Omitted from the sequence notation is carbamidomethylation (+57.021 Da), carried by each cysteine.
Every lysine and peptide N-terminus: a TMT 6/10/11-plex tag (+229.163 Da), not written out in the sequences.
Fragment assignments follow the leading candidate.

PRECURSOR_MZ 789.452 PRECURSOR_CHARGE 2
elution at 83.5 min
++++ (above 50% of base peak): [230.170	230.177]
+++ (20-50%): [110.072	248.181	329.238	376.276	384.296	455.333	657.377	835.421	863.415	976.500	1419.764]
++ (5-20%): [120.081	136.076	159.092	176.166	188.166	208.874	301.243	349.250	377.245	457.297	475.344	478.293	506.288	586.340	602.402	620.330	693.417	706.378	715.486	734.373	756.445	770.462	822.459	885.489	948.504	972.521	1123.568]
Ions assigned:
  230.170 whole tag
  301.243 a1
  329.238 b1
  376.276 y1
  457.297 b2
  475.344 y2
  586.340 b3
  657.377 b4
  693.417 y4
  756.445 b5
  822.459 y5
  885.489 b6
  972.521 b7
Match: VQEAVESMVK (99%)
PTMs: only the fixed ones | Elemental formula: C63[13C]8H122N14[15N]2O21S | Theoretical neutral mass: 1576.8900 Da | Intensity explained: 35% | Bonds covered: 9 of 9 | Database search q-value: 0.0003 | Organism: Homo sapiens | Neutral mass: 1576.889 Da | Residues the ladder does not order: none

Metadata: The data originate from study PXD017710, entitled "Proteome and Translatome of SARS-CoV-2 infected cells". organism=Homo sapiens. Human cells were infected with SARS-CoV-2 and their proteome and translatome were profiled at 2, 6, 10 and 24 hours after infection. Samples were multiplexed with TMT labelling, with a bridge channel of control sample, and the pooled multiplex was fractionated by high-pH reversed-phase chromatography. Sample conditions: run type: fraction series; material: cells; fraction: 5. Proteolysis: trypsin. Mass spectrometer: Q Exactive HF. Fragmentation method: HCD.